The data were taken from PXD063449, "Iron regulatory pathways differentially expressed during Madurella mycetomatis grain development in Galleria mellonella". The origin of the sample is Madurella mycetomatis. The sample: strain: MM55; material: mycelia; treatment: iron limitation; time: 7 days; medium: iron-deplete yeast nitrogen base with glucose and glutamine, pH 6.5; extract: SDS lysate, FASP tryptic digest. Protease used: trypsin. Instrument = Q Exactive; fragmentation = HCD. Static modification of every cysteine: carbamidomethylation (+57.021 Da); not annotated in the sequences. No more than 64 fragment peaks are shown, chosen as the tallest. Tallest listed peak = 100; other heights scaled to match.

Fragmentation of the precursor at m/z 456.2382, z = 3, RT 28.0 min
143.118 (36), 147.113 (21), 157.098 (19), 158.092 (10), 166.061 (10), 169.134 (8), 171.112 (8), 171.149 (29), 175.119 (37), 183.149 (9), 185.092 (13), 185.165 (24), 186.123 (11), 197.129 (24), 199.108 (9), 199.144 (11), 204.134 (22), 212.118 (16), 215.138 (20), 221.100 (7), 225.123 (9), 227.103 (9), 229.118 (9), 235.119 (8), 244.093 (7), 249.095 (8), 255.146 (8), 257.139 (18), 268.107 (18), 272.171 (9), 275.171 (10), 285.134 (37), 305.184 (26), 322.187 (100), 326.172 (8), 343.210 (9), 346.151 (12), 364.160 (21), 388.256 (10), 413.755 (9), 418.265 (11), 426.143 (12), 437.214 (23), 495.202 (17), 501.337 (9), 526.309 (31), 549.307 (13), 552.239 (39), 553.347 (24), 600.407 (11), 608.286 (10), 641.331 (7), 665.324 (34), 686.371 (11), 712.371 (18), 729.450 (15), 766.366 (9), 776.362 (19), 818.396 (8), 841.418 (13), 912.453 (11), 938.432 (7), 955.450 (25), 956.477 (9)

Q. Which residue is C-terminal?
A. Lysine, symbol K.

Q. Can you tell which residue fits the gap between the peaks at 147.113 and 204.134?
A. Delta = 57.021; match: glycine (G) (residue mass 57.021).

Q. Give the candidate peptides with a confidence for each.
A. GLFHPEHMITGK, 0.99

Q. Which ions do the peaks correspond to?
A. y1 at 147.113 | y2 at 204.134 | y3 at 305.184 | y4 at 418.265 | y5 at 549.307 | y6 at 686.371 | y8 at 912.453 | b2 at 171.112 | b7 at 818.396 | y2-H2O at 186.123 | a2 at 143.118